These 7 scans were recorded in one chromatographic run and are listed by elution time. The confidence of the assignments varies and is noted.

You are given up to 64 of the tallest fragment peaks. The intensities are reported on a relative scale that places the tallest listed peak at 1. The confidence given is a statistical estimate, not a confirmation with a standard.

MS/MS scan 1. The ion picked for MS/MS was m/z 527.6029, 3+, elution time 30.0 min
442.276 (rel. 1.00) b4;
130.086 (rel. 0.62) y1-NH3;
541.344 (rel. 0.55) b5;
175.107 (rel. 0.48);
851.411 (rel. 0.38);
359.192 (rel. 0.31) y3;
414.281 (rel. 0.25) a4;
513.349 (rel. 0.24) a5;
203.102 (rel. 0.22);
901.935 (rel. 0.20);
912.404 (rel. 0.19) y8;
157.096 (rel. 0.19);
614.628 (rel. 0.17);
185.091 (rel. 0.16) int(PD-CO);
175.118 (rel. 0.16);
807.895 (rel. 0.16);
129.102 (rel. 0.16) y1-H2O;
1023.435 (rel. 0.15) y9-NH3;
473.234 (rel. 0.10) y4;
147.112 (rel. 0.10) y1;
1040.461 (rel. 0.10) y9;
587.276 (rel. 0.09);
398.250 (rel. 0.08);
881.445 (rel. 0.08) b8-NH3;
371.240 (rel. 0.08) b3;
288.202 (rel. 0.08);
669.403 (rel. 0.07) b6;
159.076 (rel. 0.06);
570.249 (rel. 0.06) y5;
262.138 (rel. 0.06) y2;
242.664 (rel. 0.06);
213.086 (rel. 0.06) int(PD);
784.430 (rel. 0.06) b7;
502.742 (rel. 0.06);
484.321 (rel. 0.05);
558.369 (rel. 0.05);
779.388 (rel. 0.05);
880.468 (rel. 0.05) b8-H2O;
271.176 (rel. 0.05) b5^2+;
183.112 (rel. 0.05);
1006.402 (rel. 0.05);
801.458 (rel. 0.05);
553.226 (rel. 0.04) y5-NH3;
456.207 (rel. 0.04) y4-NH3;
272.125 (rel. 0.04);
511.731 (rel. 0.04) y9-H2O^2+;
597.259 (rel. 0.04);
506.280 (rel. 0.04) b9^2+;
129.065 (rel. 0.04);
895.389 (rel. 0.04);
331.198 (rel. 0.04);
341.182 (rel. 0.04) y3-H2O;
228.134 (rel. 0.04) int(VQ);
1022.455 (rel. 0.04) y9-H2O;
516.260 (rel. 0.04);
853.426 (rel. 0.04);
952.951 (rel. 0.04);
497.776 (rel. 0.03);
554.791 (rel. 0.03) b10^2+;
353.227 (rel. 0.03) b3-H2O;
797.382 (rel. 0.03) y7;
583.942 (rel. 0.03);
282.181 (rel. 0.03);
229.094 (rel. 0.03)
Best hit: RITAVQDNLN[Ammonia-loss]NPDK
Assignment confidence: uncertain
Other possibilities: RITAVQDN[Ammonia-loss]LNNPDK, outside chance
Positional isomers that this scan does not fully resolve.

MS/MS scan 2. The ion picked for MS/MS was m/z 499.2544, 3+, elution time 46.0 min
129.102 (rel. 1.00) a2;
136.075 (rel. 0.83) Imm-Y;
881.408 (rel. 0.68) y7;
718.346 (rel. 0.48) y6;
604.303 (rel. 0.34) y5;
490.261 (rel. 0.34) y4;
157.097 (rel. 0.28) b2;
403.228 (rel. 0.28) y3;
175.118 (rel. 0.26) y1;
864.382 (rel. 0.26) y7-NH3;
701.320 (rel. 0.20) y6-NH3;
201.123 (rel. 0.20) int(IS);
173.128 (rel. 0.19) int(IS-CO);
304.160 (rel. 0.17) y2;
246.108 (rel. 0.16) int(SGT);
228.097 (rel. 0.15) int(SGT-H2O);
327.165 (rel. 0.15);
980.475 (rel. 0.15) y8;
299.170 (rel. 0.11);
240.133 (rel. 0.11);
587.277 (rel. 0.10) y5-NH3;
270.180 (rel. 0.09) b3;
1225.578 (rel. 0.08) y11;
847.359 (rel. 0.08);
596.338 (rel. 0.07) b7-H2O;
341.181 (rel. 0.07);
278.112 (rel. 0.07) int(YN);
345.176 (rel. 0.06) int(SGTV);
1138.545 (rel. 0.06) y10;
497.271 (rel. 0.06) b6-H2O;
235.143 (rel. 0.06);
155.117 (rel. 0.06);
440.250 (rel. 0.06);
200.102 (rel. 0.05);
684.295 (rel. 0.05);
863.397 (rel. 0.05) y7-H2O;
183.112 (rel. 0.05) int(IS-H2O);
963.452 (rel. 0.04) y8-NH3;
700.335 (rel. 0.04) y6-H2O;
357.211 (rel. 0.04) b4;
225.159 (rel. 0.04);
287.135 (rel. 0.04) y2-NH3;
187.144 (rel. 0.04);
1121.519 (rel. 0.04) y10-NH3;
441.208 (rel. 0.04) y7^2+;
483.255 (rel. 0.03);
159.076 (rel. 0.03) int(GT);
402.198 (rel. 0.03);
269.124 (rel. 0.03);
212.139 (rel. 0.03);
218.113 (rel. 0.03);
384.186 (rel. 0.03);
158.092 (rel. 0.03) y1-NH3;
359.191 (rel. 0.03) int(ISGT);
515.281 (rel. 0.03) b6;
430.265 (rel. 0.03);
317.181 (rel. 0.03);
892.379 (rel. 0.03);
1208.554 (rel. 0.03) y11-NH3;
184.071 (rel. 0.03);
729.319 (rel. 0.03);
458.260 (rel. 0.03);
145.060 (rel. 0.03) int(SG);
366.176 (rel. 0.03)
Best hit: GVISGTVYNNSVER isolated at M+1
Assignment confidence: secure
Other possibilities: none in contention
Matched intensity: 85% | Bond coverage: 11 of 13 | Residues whose order the peaks leave open: G1-V2, G5-T6

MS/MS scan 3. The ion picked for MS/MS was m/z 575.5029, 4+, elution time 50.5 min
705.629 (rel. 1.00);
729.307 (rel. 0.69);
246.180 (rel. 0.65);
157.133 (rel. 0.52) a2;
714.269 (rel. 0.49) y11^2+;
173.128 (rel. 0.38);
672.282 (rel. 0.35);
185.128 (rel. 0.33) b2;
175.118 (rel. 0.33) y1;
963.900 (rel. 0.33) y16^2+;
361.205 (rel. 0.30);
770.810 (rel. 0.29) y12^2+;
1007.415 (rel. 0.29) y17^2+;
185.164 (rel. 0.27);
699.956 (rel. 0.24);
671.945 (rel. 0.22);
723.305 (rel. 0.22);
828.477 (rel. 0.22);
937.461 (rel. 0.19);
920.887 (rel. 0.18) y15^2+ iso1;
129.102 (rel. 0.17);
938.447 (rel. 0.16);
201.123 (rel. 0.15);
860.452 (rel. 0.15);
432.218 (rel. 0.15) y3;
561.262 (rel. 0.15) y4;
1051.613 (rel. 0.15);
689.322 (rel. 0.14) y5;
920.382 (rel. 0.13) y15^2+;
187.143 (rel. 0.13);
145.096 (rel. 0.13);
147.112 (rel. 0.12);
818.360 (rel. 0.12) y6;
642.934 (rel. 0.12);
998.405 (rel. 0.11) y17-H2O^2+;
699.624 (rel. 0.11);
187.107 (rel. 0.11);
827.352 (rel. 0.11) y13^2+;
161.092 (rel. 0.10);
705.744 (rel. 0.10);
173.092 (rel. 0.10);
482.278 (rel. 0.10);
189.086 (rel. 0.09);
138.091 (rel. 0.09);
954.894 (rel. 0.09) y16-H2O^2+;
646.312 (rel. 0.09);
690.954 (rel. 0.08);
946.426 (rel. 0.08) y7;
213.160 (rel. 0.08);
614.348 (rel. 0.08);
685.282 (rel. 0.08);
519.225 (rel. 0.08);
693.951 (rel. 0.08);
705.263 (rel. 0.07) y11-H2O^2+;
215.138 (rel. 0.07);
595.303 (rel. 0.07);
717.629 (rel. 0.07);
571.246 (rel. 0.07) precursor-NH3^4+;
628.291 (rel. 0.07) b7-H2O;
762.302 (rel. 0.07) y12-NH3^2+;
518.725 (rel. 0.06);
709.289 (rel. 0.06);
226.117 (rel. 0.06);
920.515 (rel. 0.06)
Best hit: IATSSGEILGEQEQEQEQER + a calcium ion in place of two protons (+37.947 Da) (site open)
Assignment confidence: probable
Other possibilities: none in contention

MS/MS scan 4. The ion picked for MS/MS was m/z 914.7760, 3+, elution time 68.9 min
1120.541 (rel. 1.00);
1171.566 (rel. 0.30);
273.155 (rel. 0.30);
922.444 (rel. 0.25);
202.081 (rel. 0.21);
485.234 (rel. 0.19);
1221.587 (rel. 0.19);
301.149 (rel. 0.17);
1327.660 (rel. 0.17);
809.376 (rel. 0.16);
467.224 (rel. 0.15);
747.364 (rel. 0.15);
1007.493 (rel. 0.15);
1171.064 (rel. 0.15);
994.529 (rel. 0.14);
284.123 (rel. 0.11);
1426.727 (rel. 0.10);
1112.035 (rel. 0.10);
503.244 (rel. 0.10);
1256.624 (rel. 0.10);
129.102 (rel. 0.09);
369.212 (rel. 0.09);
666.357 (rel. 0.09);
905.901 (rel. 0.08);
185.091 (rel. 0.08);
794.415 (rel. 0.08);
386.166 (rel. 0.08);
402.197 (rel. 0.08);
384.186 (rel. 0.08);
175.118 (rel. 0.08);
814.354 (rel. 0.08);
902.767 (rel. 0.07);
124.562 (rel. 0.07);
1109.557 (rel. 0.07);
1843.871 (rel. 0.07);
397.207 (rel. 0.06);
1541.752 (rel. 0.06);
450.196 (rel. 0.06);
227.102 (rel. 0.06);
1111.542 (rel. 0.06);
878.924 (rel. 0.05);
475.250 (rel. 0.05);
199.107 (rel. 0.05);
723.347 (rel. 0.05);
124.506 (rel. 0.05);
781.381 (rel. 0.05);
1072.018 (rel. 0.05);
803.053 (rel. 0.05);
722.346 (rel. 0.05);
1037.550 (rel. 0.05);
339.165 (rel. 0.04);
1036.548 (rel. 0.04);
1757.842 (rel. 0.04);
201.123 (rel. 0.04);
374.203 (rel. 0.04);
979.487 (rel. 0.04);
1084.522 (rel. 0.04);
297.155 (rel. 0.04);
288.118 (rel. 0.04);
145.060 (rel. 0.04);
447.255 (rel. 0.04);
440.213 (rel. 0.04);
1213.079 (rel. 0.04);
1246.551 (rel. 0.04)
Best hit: unassigned

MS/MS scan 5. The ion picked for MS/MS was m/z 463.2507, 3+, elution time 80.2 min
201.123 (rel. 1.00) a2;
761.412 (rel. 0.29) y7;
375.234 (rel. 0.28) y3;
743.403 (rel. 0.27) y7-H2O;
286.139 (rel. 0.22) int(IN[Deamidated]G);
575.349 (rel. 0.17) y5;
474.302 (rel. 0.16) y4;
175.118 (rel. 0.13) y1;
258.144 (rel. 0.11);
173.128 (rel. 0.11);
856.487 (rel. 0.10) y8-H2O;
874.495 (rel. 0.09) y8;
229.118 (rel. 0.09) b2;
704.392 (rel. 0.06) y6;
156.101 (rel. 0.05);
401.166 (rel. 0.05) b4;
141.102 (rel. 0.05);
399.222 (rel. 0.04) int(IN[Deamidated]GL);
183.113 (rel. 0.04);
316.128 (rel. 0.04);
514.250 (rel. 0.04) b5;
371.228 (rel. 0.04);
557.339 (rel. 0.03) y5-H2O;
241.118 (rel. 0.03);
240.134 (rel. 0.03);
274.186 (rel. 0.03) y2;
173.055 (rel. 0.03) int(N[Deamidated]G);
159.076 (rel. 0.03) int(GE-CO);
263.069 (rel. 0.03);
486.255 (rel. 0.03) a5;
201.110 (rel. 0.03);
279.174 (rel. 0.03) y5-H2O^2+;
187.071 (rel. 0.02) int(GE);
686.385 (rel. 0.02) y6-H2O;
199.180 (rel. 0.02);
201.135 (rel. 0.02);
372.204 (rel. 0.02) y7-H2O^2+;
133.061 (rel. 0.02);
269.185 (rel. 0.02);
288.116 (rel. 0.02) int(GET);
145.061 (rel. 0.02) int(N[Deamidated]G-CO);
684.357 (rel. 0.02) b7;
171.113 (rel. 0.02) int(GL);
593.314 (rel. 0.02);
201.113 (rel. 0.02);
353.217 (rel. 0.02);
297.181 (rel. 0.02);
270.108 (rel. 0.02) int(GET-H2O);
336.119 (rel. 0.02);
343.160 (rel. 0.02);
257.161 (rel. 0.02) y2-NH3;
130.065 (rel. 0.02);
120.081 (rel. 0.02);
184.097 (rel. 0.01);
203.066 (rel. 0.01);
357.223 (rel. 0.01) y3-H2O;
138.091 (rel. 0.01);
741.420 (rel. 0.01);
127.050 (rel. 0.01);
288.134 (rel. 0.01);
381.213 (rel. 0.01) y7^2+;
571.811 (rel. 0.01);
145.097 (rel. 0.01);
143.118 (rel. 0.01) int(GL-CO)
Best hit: DIN[Deamidated]GLLGETVTVR
Assignment confidence: probable
Other possibilities: none in contention
Precursor error: -3.7 ppm | Matched intensity: 79% | Bond coverage: 10 of 12 | Residues whose order the peaks leave open: D1-I2, N3-G4

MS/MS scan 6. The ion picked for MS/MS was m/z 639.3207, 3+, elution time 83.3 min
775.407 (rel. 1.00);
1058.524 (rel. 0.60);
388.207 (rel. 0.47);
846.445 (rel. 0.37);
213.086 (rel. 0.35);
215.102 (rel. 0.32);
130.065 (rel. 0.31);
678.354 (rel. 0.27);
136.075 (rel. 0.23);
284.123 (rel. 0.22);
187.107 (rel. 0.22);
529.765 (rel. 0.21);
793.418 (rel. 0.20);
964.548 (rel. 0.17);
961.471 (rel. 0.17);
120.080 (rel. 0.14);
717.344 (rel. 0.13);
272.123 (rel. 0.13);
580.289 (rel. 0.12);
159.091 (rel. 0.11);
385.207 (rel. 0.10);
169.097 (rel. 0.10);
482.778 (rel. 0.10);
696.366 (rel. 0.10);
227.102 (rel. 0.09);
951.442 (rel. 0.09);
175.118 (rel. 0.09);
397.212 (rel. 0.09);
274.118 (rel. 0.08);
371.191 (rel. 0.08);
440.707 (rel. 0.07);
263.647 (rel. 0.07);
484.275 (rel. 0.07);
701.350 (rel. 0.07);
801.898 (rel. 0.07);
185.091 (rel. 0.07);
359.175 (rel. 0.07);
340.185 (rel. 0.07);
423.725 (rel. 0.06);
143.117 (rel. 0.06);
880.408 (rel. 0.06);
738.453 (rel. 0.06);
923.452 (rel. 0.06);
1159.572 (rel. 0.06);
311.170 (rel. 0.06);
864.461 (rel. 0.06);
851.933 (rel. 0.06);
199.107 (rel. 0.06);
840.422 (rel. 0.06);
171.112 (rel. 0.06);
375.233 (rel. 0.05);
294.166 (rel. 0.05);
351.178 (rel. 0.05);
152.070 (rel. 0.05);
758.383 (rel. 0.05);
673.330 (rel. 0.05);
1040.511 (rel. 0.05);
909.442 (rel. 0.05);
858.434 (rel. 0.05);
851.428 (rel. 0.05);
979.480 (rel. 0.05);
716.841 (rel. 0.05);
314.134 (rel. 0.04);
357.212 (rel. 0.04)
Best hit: not identified

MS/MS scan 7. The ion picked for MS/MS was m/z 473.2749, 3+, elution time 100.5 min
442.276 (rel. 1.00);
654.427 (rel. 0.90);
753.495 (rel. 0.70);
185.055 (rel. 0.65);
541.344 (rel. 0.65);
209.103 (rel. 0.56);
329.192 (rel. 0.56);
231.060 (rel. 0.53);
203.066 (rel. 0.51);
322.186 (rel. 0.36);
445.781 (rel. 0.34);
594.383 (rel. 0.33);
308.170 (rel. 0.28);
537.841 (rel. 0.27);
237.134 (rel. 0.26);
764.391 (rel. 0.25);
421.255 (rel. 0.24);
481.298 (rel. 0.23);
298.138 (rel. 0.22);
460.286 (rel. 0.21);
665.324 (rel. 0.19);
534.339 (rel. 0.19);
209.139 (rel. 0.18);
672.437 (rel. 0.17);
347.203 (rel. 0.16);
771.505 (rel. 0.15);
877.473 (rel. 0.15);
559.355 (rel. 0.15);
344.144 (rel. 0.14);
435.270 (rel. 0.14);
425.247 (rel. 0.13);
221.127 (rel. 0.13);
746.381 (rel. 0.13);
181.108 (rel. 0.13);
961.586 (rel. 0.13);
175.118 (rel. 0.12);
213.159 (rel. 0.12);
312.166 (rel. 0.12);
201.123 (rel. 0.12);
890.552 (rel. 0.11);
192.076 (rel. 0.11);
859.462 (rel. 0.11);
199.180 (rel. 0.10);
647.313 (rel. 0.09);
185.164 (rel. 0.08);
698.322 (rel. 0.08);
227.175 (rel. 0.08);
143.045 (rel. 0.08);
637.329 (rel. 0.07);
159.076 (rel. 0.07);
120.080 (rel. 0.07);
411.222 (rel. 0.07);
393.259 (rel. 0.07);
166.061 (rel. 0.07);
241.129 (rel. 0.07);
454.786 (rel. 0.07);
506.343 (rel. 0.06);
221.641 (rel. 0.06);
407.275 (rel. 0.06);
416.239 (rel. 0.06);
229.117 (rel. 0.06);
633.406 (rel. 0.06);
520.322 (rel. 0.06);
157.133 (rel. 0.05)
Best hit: no confident match

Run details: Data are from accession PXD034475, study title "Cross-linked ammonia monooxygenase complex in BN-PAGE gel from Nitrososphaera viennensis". The sample was prepared from Nitrososphaera viennensis EN76. Sample details: strain: EN76; material: membrane protein complex (ammonia monooxygenase band); treatment: DSSO cross-linking; medium: freshwater medium with ammonium chloride and pyruvate, continuous culture; extract: DDM membrane extract, BN-PAGE band 7. Proteins were digested with trypsin. Run on Q Exactive HF, fragmented with HCD.